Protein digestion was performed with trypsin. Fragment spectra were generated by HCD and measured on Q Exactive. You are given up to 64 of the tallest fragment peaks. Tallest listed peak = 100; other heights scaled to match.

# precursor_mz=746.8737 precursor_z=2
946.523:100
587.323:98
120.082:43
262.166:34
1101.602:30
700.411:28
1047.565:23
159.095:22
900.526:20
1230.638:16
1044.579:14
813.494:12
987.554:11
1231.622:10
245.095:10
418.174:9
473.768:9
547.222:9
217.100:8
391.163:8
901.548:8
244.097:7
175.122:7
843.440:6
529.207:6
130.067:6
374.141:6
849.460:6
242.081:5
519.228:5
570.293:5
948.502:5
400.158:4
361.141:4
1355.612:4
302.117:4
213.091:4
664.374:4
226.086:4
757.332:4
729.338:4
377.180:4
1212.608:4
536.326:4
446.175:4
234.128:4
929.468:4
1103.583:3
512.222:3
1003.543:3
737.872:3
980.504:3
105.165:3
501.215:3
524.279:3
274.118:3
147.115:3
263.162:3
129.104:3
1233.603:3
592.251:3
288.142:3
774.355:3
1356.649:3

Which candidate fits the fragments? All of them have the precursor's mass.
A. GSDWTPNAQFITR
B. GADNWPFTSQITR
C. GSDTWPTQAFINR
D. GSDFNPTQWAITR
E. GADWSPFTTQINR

A
The counts of b and y ions that match are 10 for A, 2 for B, 6 for C, 1 for D and 2 for E.

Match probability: 0.99
Peak assignments: 946.523 -> y8; 120.082 -> imm(F); 1047.565 -> y9; 159.095 -> imm(W); 418.174 -> a4; 473.768 -> y8++; 547.222 -> b5; 175.122 -> y1; 529.207 -> b5-H2O; 849.460 -> y7; 242.081 -> b3-H2O; 519.228 -> a5; 664.374 -> y5; 536.326 -> y4; 446.175 -> b4; 929.468 -> y8-NH3; 737.872 -> precursor-H2O++; 524.279 -> y9++